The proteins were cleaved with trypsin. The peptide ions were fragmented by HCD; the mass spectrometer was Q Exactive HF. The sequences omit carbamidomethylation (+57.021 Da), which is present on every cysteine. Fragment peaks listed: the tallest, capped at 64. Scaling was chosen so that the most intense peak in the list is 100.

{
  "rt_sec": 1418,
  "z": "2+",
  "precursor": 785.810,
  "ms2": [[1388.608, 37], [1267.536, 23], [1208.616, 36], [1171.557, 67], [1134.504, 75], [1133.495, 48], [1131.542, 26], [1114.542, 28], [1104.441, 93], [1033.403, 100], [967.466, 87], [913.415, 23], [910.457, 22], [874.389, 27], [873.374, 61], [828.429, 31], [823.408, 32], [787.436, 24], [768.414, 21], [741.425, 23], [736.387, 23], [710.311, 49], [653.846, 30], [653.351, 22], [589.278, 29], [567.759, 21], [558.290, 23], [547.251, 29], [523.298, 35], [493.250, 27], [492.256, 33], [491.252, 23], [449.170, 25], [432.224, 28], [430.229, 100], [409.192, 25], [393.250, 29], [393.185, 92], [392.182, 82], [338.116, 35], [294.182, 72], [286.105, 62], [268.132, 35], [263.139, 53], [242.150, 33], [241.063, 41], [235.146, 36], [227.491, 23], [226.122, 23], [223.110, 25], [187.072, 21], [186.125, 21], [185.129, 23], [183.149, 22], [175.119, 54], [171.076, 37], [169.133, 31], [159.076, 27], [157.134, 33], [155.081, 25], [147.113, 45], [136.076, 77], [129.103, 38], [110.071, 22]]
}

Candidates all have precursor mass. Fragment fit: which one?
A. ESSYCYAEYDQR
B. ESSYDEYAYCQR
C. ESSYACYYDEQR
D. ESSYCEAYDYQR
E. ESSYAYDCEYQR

(C)
Looking at matched b and y ions, we get 3 for A, 2 for B, 7 for C, 2 for D and 3 for E.

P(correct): 0.99
Labelled peaks: 1033.40 [y7], 1104.44 [y8], 136.08 [imm. Y], 286.11 [b3-H2O], 873.37 [y6], 175.12 [y1], 710.31 [y5], 547.25 [y4], 432.22 [y3], 449.17 [b4-H2O]